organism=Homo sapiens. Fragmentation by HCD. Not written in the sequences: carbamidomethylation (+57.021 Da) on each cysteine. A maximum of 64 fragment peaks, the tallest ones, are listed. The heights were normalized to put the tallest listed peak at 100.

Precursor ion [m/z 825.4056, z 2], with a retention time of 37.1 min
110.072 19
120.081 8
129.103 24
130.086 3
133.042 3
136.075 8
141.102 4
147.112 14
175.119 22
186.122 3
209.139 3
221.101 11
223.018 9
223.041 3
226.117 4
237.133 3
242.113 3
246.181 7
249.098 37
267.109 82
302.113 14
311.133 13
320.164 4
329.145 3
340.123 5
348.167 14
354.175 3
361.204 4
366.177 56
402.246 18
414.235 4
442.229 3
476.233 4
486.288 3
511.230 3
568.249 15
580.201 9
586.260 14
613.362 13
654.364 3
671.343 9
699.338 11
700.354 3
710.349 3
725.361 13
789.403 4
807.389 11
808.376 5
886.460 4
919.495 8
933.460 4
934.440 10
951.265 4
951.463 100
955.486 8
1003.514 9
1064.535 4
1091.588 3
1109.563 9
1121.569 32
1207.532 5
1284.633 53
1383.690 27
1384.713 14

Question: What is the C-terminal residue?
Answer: R = arginine.

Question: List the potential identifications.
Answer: EHVYGIPEHADNLR
How sure: 0.99
Also possible: none in contention

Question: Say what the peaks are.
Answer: 110.072 is immonium H | 136.075 is immonium Y | 175.119 is y1 | 209.139 is internal HV-CO | 237.133 is internal HV | 249.098 is b2-H2O | 267.109 is b2 | 348.167 is b3-H2O | 366.177 is b3 | 402.246 is y3 | 476.233 is y8^2 | 511.230 is b4-H2O | 568.249 is b5-H2O | 586.260 is b5 | 725.361 is y6 | 933.460 is y8-H2O | 934.440 is y8-NH3 | 951.463 is y8 | 1121.569 is y10 | 1284.633 is y11 | 1383.690 is y12

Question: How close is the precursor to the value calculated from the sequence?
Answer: m/z (calc) = 825.4052; error = +0.5 ppm.